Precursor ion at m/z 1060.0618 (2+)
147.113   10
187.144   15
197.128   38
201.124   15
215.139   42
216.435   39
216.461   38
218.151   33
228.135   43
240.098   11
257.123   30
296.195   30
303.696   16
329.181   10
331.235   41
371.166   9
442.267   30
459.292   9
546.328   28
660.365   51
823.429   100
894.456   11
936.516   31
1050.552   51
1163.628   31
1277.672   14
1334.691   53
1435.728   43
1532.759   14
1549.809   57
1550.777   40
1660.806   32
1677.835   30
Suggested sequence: ITVQQNTGNLNIYNSQIAK (confidence 0.99)
Modified residues: none; Molecular formula: C91H151N27O31; Theoretical neutral mass: 2118.1069 Da; Error: +1.0 ppm; Explained intensity: 86%; Bonds covered: 16 of 18; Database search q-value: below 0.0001; Protein: DUF4097 family beta strand repeat protein (IGS65_000250, A0AAX1K2D8); Protein positions: 157-175; Species: Streptococcus mutans
Peaks accounted for: {"147.113": "y1", "187.144": "a2", "197.128": "b2-H2O", "201.124": "y2-NH3", "215.139": "b2", "218.151": "y2", "228.135": "int. VQ", "257.123": "int. QQ", "296.195": "b3-H2O", "329.181": "int. TVQ", "331.235": "y3", "371.166": "int. QQN", "442.267": "b4", "459.292": "y4", "546.328": "y5", "660.365": "y6", "823.429": "y7", "894.456": "y16-H2O^2", "936.516": "y8", "1050.552": "y9", "1163.628": "y10", "1277.672": "y11", "1334.691": "y12", "1435.728": "y13", "1532.759": "y14-NH3", "1549.809": "y14", "1660.806": "b15", "1677.835": "y15"}

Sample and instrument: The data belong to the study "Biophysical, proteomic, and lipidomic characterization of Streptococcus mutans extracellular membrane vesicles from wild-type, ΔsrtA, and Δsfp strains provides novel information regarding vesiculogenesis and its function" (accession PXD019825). The biological material was derived from Streptococcus mutans serotype C. The protease used was trypsin. What were the spectra measured on? Q Exactive HF.